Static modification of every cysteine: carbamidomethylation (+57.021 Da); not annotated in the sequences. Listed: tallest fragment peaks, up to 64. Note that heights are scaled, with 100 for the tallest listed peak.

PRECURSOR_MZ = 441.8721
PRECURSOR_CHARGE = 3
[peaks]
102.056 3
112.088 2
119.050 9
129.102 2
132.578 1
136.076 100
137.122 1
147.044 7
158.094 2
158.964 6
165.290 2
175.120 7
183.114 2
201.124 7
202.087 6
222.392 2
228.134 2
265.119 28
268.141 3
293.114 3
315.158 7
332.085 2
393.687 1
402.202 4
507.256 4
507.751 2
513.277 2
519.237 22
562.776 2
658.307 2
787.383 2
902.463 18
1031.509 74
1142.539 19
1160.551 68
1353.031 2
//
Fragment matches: 175.120 is y1 +R; 519.237 is y4 +PSC; 402.202 is y6++ +QR; 902.463 is y7 +V; 1031.509 is y8 +E; 1160.551 is y9 +E; 293.114 is b2 +YE; 158.094 is y1-NH3; 658.307 is y5-NH3; 393.687 is y6-NH3++; 507.256 is y8-H2O++; 1142.539 is y9-H2O; 787.383 is b6-H2O; 265.119 is a2; 228.134 is internal-VQ; 513.277 is internal-EVQR; 102.056 is immonium E; 112.088 is immonium R-NH3; 136.076 is immonium Y
Best hit: YEEVQRPSCR (strong, 90%)
PTMs: only the fixed ones | Calculated mass: 1322.6037 Da | Precursor error: -7.0 ppm | Matched intensity: 85% | Bonds covered: 6 of 9 | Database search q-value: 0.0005 | Neutral mass: 1322.594 Da

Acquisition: The sample under study is from Verticillium dahliae JR2. Recorded for this sample: strain: JR2; material: mycelium; medium: potato dextrose medium; time: 72 h growth; extract: GFP-Trap affinity pull-down. Enzymatic digestion was performed using trypsin. For these measurements the instrument was Q Exactive HF. Multiply charged fragments may be listed at their singly charged m/z, since the data were charge-deconvoluted.